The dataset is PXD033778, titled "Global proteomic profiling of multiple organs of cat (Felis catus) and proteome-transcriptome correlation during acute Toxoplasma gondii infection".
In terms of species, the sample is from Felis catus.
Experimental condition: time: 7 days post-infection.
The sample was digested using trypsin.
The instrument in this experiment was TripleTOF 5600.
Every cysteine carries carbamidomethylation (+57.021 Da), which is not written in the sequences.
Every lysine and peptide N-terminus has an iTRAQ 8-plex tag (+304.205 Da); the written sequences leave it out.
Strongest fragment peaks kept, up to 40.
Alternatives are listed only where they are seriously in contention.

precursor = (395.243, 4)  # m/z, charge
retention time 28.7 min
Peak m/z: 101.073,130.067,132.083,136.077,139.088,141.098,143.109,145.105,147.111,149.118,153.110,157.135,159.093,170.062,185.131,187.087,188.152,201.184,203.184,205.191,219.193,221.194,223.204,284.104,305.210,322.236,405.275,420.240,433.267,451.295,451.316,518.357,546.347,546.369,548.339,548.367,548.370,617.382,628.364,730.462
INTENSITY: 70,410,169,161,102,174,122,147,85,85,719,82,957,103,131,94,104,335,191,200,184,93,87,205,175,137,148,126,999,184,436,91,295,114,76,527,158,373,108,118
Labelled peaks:
immonium W: 159.09
intact tag: 305.21
a1: 405.28
b1: 433.27
y1: 451.32
a2: 518.36
b2: 546.35
y2: 548.37
b3: 617.38
b4: 730.46
Best hit: QLALWNPK
Probability correct: 0.99
Mods: only the fixed ones | Formula: C60[13C]14H120N18[15N]2O17 | Share of listed intensity explained: 41% | Bonds covered: 6 of 7 | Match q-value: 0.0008 | Stretches of unproven order: W5-N6